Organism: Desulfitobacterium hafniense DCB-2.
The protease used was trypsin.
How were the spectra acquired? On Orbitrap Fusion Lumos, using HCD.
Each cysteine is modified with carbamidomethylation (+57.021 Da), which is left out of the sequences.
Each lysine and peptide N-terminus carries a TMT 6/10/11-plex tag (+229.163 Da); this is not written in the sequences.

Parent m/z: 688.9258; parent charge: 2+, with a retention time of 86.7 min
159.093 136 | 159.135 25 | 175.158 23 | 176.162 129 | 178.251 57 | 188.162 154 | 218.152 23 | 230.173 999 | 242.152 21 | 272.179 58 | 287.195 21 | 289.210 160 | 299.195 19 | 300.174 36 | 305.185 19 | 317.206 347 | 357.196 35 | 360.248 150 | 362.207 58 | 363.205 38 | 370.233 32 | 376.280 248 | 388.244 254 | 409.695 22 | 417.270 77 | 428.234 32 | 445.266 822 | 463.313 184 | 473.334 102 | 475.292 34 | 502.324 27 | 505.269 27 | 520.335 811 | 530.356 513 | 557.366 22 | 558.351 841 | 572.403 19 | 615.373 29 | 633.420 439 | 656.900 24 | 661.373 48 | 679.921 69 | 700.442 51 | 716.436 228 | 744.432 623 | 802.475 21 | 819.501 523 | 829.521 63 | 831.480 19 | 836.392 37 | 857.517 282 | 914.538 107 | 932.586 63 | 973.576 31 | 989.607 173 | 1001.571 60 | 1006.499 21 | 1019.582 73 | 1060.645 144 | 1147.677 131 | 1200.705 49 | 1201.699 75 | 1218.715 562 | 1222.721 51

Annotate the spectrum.
y1 +K: 376.280
y2 +S: 463.313
y3 +G: 520.335
y4 +I: 633.420
y5 +W: 819.501
y6 +I: 932.586
y7 +G: 989.607
y8 +A: 1060.645
b1 +S: 317.206
b2 +A: 388.244
b3 +G: 445.266
b4 +I: 558.351
b5 +W: 744.432
b6 +I: 857.517
b7 +G: 914.538
b8 +S: 1001.571
y3-18: 502.324
y5-17: 802.475
b2-18: 370.233
a1: 289.210
a2: 360.248
a3: 417.270
a4: 530.356
a5: 716.436
a6: 829.521
a8: 973.576
precursor-18^2+: 679.921
int. AGI: 242.152
int. IW-28: 272.179
int. IW: 300.174
int. GIW: 357.196
int. AGIW: 428.234
immonium W: 159.093
cleaved tag: 230.173

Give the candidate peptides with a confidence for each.
SAGIWIGSK (0.99)

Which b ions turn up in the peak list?
b1, b2, b3, b4, b5, b6, b7 and b8.

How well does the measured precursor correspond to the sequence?
Expected m/z 688.9187; deviation +10.2 ppm.